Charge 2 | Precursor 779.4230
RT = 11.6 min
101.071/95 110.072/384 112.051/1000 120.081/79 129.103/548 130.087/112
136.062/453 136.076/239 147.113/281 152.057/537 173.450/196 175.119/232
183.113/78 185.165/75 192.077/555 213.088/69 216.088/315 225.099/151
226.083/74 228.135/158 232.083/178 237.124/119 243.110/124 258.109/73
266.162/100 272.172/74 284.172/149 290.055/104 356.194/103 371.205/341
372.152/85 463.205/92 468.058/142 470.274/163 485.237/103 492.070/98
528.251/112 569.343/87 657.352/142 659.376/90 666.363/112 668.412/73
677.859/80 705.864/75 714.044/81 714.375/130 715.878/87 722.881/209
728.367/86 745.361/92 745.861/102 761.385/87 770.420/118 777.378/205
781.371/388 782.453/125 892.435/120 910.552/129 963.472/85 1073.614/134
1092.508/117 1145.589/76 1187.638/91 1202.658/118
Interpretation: INQEYKNVVVSHK 99%
PTMs: none
Formula: C69H112N20O21
Precursor error: +0.2 ppm
Backbone bonds with an ion: 12 of 12
Residues whose order the peaks leave open: none
Marked peaks: 147.113 (y1) | 284.172 (y2) | 371.205 (y3) | 470.274 (y4) | 569.343 (y5) | 668.412 (y6) | 782.453 (y7) | 910.552 (y8) | 1073.614 (y9) | 1202.658 (y10) | 722.881 (y12(2+)) | 228.135 (b2) | 356.194 (b3) | 485.237 (b4) | 1187.638 (b10) | 129.103 (y1-H2O) | 130.087 (y1-NH3) | 266.162 (y2-H2O) | 657.352 (y11-NH3(2+)) | 714.375 (y12-NH3(2+)) | 770.420 (prec-H2O(2+)) | 372.152 (internal NQE) | 101.071 (immonium Q) | 110.072 (immonium H) | 136.076 (immonium Y)

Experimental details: Recorded for this sample: organism: mouse cecal microbiota; treatment: 100% U-13C glucose labelling; medium: deoxygenated M9 medium with 0.3 g/L sodium thioglycolate; setting: anaerobic incubation. The sample was digested using trypsin. Tandem mass spectra were obtained on Orbitrap Fusion Lumos by means of HCD fragmentation.